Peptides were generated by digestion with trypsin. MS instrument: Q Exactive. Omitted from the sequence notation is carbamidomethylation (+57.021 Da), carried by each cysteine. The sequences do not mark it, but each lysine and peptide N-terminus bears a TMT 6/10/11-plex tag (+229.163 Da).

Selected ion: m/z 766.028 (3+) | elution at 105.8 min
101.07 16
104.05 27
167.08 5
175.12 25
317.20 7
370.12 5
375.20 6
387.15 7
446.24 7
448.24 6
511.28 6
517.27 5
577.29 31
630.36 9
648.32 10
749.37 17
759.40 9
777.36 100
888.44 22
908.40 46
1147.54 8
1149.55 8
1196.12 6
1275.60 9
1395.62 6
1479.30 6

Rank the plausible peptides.
  SMEAEMIQMQEELAAAER, probability 99%

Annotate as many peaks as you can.
101.07 Imm-Q, 104.05 Imm-M, 175.12 y1, 317.20 b1, 375.20 y3, 387.15 QEE internal, 446.24 y4, 448.24 b2, 517.27 y5, 577.29 b3, 630.36 y6, 648.32 b4, 749.37 a5, 759.40 y7, 777.36 b5, 888.44 y8, 908.40 b6, 1147.54 y10, 1149.55 b8, 1275.60 y11

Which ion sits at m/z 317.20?
At m/z 317.20 the ion is b1, which denotes the first residue (S), charge 1+.

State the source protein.
Myosin-9 isoform X1 (myh9b, A0AC58J082), residues 1680 to 1697.

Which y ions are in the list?
y1, y3, y4, y5, y6, y7, y8, y10 and y11.